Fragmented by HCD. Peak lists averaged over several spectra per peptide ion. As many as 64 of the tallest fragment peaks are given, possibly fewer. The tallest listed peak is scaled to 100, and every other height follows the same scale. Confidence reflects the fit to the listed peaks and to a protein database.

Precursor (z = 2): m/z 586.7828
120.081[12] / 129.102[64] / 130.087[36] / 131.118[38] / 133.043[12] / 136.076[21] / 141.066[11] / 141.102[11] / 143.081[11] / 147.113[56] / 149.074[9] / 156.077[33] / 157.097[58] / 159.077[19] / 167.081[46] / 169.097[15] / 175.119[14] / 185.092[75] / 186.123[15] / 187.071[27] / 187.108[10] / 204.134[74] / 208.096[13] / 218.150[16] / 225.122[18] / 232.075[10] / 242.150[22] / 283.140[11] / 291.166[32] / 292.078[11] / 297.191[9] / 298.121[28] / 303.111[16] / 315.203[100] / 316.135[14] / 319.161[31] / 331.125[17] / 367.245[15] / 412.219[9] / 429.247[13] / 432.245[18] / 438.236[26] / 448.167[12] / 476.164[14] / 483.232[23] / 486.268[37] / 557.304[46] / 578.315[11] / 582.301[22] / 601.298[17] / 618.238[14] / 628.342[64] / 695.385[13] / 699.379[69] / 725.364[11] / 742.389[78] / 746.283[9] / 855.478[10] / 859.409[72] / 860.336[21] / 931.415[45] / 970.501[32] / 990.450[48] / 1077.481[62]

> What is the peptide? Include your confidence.
1) LQSNEYFSGK - 99%

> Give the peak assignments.
120.081  imm(F)
129.102  y1-H2O
130.087  y1-NH3
136.076  imm(Y)
147.113  y1
186.123  y2-H2O
187.108  y2-NH3
204.134  y2
225.122  b2-NH3
242.150  b2
291.166  y3
331.125  int SNE
438.236  y4
601.298  y5
931.415  y8

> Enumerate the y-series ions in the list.
y1, y2, y3, y4, y5 and y8.